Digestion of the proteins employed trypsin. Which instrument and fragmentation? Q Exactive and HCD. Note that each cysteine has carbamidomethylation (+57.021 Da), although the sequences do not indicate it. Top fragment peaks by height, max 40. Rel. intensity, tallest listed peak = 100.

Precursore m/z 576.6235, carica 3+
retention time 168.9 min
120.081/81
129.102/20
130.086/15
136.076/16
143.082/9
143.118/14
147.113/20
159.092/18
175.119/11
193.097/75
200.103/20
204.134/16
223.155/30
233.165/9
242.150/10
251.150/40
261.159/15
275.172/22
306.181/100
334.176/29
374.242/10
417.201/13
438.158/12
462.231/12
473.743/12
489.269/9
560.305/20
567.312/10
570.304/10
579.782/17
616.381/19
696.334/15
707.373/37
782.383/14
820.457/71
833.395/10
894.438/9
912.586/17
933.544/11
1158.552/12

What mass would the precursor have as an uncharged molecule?
1726.849 Da, the result of (m/z minus 1.00728) times 3.

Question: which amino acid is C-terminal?
K (lysine).

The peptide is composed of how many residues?
14 residues long.

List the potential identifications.
HLATFPDLHDTFWK, probability 99%

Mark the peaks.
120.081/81 Imm-F
129.102/20 y1-H2O
130.086/15 y1-NH3
136.076/16 none
143.082/9 none
143.118/14 none
147.113/20 y1
159.092/18 Imm-W
175.119/11 none
193.097/75 none
200.103/20 none
204.134/16 none
223.155/30 a2
233.165/9 none
242.150/10 none
251.150/40 b2
261.159/15 none
275.172/22 none
306.181/100 none
334.176/29 none
374.242/10 none
417.201/13 y6++
438.158/12 none
462.231/12 none
473.743/12 y7++
489.269/9 none
560.305/20 none
567.312/10 none
570.304/10 b5
579.782/17 y9++
616.381/19 none
696.334/15 y5
707.373/37 none
782.383/14 b7
820.457/71 none
833.395/10 y6
894.438/9 none
912.586/17 none
933.544/11 none
1158.552/12 y9

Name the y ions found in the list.
y1, y5, y6, y7 and y9.

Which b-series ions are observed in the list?
b2, b5 and b7.

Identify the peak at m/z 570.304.
The peak at m/z 570.304 is b5: the first 5 residues (HLATF), charge 1+.

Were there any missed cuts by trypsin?
Missed sites: 0.